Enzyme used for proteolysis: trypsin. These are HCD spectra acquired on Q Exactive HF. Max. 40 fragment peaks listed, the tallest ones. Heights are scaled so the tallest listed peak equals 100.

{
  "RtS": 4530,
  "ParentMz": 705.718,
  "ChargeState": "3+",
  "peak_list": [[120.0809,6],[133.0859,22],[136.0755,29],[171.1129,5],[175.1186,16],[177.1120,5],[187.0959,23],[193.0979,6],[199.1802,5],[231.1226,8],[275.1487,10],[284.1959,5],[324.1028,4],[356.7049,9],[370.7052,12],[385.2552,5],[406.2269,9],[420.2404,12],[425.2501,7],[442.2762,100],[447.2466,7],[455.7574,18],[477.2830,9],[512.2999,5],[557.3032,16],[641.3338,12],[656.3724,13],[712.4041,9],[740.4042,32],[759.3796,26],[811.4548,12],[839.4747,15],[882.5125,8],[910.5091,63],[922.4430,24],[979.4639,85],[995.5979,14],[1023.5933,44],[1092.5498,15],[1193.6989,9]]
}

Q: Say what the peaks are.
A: {"175.1186": "y1 +R", "385.2552": "y3 +PL", "442.2762": "y4 +G", "557.3032": "y5 +D", "656.3724": "y6 +V", "759.3796": "y7 +C", "922.4430": "y8 +Y", "979.4639": "y9 +G", "1092.5498": "y10 +L", "641.3338": "b5", "740.4042": "b6 +V", "370.7052": "b6^2", "839.4747": "b7 +V", "420.2404": "b7^2", "910.5091": "b8 +A", "455.7574": "b8^2", "1023.5933": "b9 +L", "512.2999": "b9^2", "1193.6989": "b11 +LG", "425.2501": "y4-17", "447.2466": "b8-17^2", "712.4041": "a6", "882.5125": "a8", "995.5979": "a9", "171.1129": "int(VA)", "284.1959": "int(VAL)", "324.1028": "int(GYC)", "136.0755": "Imm-Y"}

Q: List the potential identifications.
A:
1. LRQENVVALLGYCVDGPLR (0.99)